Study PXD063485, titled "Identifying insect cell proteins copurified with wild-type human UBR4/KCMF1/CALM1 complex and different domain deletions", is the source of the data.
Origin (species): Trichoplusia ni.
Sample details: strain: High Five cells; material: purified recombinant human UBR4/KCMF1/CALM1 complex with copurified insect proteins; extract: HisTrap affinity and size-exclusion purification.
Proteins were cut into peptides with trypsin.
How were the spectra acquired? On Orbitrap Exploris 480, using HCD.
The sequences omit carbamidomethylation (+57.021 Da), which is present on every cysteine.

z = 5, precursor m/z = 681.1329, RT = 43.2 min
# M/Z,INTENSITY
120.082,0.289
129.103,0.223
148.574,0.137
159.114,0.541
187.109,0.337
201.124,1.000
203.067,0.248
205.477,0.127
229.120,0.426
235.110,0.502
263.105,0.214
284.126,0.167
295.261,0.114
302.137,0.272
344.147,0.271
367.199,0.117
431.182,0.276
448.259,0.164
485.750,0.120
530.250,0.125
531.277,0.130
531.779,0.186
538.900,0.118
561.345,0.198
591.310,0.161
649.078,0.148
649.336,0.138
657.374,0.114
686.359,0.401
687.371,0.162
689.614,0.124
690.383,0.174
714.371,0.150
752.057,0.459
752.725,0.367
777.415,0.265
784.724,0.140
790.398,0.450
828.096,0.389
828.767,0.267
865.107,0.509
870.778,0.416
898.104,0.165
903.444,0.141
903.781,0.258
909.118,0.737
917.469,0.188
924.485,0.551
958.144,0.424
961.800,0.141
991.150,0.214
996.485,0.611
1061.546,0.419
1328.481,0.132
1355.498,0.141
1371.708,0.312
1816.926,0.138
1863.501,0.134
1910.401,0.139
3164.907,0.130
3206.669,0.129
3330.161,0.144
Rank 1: VSDIDFDQIDNRPDGQSKPNVHFSEIATTR
Probability: 99%
Elemental formula: C145H225N43O52 | Calculated monoisotopic mass: 3400.6284 Da | Precursor mass error: -0.1 ppm | Explained intensity: 67% | Cleavages seen: 17 of 29 | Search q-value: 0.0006 | From protein: Beta-galactosidase (LOC113504558, A0A7E5WQU6) | Observed mass: 3400.628 Da | Order taken from the database: V1-S2, N11-D14, G15-K18, P19-V21, A27-R30
Interpreted peaks: 448.259 (y4) | 561.345 (y5 +I) | 690.383 (y6 +E) | 777.415 (y7 +S) | 924.485 (y8 +F) | 1061.546 (y9 +H) | 531.277 (y9^2+) | 1371.708 (y12 +PNV) | 686.359 (y12^2+) | 591.310 (y16^3+) | 752.057 (y20^3+) | 790.398 (y21^3+ +D) | 828.096 (y22^3+ +I) | 870.778 (y23^3+ +Q) | 909.118 (y24^3+ +D) | 958.144 (y25^3+ +F) | 996.485 (y26^3+ +D) | 187.109 (b2 +VS) | 302.137 (b3 +D) | 530.250 (b5 +ID) | 284.126 (b3-H2O) | 159.114 (a2) | 201.124 (internal-DI-CO) | 203.067 (internal-SD) | 229.120 (internal-DI) | 235.110 (internal-FS) | 263.105 (internal-DF) | 344.147 (internal-DID) | 431.182 (internal-SDID) | 120.082 (imm(F))